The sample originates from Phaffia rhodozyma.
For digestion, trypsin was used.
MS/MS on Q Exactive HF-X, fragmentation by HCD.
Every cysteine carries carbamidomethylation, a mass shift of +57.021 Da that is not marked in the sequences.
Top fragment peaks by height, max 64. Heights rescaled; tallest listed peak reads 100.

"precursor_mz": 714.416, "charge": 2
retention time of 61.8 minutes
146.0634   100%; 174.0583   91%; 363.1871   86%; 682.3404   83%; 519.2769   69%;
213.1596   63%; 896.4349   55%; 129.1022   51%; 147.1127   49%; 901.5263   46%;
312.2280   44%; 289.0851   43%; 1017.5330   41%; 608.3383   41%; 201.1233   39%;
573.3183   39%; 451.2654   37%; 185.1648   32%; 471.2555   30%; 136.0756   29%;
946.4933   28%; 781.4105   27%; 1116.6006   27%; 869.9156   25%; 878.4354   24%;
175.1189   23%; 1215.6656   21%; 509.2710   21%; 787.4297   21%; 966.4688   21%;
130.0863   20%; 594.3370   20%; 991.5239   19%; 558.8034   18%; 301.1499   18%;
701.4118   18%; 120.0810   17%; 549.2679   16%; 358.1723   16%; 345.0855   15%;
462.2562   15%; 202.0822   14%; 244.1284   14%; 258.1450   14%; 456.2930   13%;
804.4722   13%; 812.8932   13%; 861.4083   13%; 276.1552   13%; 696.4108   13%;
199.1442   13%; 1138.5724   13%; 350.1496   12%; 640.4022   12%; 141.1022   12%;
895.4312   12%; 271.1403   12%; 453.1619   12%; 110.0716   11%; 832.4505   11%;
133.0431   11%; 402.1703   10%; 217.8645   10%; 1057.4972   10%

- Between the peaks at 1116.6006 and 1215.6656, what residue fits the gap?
  It works out to 99.0650, which fits valine (V) (residue mass 99.0684).

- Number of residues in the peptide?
  13 residues in total.

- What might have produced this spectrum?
  IVVVANMKPVAMR (confident, 99%)

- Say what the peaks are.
  y1 at 175.1189, y5 at 573.3183, y6 at 701.4118, y7 at 832.4505, y8 at 946.4933, y9 at 1017.5330, y9²⁺ at 509.2710, y10 at 1116.6006, y10²⁺ at 558.8034, y11 at 1215.6656, y11²⁺ at 608.3383, b2 at 213.1596, b3 at 312.2280, a2 at 185.1648

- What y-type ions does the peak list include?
  y1, y5, y6, y7, y8, y9, y10 and y11.

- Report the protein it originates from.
  Nucleic acid-binding protein (A0A0F7SIR2), residues 296 to 308.

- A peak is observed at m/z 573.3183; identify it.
  m/z 573.3183, ion y5, the last 5 residues (PVAMR), charge 1+.